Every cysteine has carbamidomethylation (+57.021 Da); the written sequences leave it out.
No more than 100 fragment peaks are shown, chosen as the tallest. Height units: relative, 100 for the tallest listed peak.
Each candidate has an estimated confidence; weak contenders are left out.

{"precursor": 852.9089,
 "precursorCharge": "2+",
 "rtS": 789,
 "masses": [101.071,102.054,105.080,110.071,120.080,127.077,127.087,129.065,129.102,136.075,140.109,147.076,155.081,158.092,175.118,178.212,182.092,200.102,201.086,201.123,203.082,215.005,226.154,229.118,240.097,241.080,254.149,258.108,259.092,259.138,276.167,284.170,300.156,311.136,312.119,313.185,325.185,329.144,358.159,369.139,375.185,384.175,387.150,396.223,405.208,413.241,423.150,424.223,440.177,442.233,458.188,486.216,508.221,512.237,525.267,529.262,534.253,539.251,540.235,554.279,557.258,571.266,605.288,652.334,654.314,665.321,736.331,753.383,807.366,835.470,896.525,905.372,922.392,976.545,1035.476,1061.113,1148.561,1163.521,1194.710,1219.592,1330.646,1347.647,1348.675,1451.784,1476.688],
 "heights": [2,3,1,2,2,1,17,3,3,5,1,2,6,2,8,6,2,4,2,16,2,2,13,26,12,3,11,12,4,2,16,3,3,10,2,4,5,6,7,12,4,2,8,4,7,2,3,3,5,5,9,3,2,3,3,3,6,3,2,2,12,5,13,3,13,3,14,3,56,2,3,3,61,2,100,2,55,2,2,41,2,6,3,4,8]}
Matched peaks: 175.118: y1+, 276.167: y2+, 405.208: y3+, 534.253: y4+, 605.288: y5+, 736.331: y6+, 807.366: y7+, 922.392: y8+, 1035.476: y9+, 1148.561: y10+, 1219.592: y11+, 1347.647: y12+, 1476.688: y13+, 229.118: b2+, 358.159: b3+, 486.216: b4+, 557.258: b5+, 158.092: y1-NH3+, 259.138: y2-NH3+, 905.372: y8-NH3+, 1330.646: y12-NH3+, 665.321: y12-H2O++, 539.251: b5-H2O+, 540.235: b5-NH3+, 652.334: b6-H2O+, 201.123: a2+, 529.262: a5+, 200.102: int. QA, 201.086: int. AE, 240.097: int. EQ-H2O, 241.080: int. EE-H2O, 258.108: int. EQ, 259.092: int. EE, 300.156: int. LDA, 311.136: int. EQA-H2O, 313.185: int. QAI, 329.144: int. EQA, 369.139: int. EEQ-H2O, 387.150: int. EEQ, 413.241: int. AILD, 442.233: int. EQAI, 458.188: int. EEQA, 101.071: imm. Q, 102.054: imm. E
Best candidate: VEEQAILDAMAEETR, firm, 99%
Calculated monoisotopic mass: 1703.8036 Da | Precursor error: -0.2 ppm | Backbone bonds with an ion: 13 of 14 | Observed mass: 1703.803 Da

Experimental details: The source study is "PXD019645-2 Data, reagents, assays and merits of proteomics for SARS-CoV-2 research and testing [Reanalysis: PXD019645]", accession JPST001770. Cleavage enzyme: trypsin. Note that the instrument was Orbitrap Fusion Lumos.